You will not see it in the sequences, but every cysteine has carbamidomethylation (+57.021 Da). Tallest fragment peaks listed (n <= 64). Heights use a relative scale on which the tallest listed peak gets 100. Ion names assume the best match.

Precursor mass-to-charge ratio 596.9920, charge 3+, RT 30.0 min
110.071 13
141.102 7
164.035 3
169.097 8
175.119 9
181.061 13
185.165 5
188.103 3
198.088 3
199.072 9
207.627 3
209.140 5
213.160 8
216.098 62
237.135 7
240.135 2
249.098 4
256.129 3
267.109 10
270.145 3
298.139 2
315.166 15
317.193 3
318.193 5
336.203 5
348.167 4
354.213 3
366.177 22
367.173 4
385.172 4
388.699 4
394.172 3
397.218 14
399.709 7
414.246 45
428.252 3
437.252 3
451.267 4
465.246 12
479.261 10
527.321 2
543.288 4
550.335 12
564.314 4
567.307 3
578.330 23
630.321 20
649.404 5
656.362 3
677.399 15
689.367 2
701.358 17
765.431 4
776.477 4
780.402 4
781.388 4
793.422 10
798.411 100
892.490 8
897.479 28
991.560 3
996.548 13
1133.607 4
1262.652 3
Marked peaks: y1 +R = 175.119, y3 +AA = 317.193, y4 +P = 414.246, y4++ = 207.627, y5 +E = 543.288, y6 +S = 630.321, y7 +A = 701.358, y8 +P = 798.411, y8++ = 399.709, y9 +V = 897.479, y10 +V = 996.548, y11 +H = 1133.607, y11++ = 567.307, y12 +E = 1262.652, b2 +SQ = 216.098, b3 +V = 315.166, b4 +L = 428.252, b5 +V = 527.321, b6 +E = 656.362, b7 +H = 793.422, b7++ = 397.218, b8 +V = 892.490, b9 +V = 991.560, y8-H2O = 780.402, y8-NH3 = 781.388, b2-H2O = 198.088, b2-NH3 = 199.072, b3-NH3 = 298.139, b7-NH3++ = 388.699, a2 = 188.103, a7 = 765.431, int PA-CO = 141.102, int PA = 169.097, int VL-CO = 185.165, int HV-CO = 209.140, int VL = 213.160, int HV = 237.135, int PAA = 240.135, int EH-H2O = 249.098, int PAS = 256.129, int EH = 267.109, int HVV = 336.203, int VEH-H2O = 348.167, int VEH = 366.177, int PASE = 385.172, int VEHV = 465.246, int LVEH = 479.261, immonium H = 110.071
First choice: SQVLVEHVVPASEPAAR
Posterior probability: 99%
PTMs: none; Calculated mass: 1787.9530 Da; Precursor error: +0.7 ppm; Bonds covered: 14 of 16; Precursor neutral mass: 1787.954 Da; Order not shown by the fragments: S1-Q2

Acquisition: Experimental condition: run type: standard. Note that fragmentation was by HCD. No biological sample was used; the peptides were synthesised.